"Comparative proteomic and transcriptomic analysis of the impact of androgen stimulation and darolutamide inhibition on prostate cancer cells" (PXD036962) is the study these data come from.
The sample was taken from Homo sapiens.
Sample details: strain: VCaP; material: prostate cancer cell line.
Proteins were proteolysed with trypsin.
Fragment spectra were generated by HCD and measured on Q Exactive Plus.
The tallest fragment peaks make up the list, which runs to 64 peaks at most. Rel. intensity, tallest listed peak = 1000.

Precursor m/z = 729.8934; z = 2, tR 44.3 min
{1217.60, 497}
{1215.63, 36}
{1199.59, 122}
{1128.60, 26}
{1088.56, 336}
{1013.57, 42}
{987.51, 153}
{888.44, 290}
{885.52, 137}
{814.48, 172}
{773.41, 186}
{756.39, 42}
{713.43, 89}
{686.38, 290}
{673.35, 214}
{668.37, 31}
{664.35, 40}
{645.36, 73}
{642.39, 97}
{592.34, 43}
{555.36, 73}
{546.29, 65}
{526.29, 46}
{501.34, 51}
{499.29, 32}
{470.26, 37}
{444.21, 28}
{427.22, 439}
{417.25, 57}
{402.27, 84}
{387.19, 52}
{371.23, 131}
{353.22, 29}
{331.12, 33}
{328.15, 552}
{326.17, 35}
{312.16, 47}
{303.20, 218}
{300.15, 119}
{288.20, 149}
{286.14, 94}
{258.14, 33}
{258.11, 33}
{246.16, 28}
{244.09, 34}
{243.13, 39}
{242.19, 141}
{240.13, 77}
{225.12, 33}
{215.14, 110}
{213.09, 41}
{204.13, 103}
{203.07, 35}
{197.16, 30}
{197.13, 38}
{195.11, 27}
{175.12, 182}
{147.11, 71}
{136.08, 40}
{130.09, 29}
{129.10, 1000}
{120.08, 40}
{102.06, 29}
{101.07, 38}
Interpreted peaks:
175.12,y(1) +R
288.20,y(2) +L
417.25,y(3) +E
546.29,y(4) +E
645.36,y(5) +V
773.41,y(6) +Q
888.44,y(7) +D
987.51,y(8) +V
1088.56,y(9) +T
1217.60,y(10) +E
673.35,y(11)^2+ +K
242.19,b(2) +IK
371.23,b(3) +E
756.39,y(6)-17
1199.59,y(10)-18
664.35,y(11)-18^2+
353.22,b(3)-18
215.14,int(EL-28)
225.12,int(EL-18)
240.13,int(KE-18)
243.13,int(EL)
244.09,int(DQ)
258.14,int(KE)
444.21,int(TVDQ)
101.07,immonium Q
102.06,immonium E
Suggested sequence: IKETVDQVEELR [0.99]
Modified residues: none | Calculated monoisotopic mass: 1457.7726 Da | Explained intensity: 42% | Bond coverage: 11 of 11 | Protein: Cytoplasmic dynein 1 heavy chain 1 (DYNC1H1, Q14204) | Protein positions: 3208-3219 | Taxon: Homo sapiens | Neutral mass: 1457.772 Da